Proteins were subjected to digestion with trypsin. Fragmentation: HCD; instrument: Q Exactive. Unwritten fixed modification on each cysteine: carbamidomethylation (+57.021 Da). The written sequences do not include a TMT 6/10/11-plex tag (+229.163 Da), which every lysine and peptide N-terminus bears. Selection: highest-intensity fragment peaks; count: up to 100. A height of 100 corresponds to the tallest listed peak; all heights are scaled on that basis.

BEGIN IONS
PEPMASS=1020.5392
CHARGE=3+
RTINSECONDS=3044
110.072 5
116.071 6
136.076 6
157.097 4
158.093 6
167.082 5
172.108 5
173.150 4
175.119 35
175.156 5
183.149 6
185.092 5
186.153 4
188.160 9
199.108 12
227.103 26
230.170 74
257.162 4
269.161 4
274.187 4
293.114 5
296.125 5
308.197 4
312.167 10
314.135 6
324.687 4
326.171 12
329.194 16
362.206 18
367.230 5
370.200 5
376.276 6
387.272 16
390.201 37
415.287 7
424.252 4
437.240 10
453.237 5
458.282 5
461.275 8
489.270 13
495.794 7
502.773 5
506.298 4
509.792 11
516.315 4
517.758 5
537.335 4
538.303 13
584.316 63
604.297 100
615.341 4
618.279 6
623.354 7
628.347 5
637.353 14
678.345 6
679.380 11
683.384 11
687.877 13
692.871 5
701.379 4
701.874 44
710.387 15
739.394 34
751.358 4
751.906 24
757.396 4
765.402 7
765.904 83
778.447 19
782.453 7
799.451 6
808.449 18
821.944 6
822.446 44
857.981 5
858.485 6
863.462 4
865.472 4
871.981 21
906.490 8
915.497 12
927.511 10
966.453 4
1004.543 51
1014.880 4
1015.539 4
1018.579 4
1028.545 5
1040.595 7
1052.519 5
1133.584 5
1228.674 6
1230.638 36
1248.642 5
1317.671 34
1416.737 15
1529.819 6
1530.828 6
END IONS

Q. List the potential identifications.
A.
  CVDGKGPTEQLVSPEPEVYEIVR 90%

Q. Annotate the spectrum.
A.
imm(Y)	136.076
internal SP-28	157.097
y1-17	158.093
internal SP-18	167.082
y1	175.119
internal SP	185.092
internal PT	199.108
internal PE	227.103
tag ion	230.170
y2-17	257.162
y2	274.187
internal YE	293.114
internal SPE-18	296.125
internal SPE	314.135
internal PEV	326.171
a1	362.206
y3	387.272
b1	390.201
internal GK	415.287
a2	461.275
b2	489.270
y8^2+	502.773
b5^2+	509.792
y4	516.315
b6^2+	538.303
b3	604.297
internal PEVYE	618.279
b8-18^2+	628.347
b8^2+	637.353
y5	679.380
b9-18^2+	692.871
b9^2+	701.874
b10-17^2+	757.396
b10^2+	765.904
y6	778.447
b11^2+	822.446
b12-17^2+	863.462
b12^2+	871.981
b13-18^2+	906.490
b13^2+	915.497
y8	1004.543
b5	1018.579
b15^2+	1028.545
y9	1133.584
y20^2+	1228.674
y10	1230.638
y11	1317.671
y12	1416.737
y13	1529.819
y13 13C	1530.828

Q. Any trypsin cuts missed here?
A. The number of missed sites is 1: after K5.

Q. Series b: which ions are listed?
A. b1, b2, b3, b5, b6, b8, b9, b10, b11, b12, b13 and b15.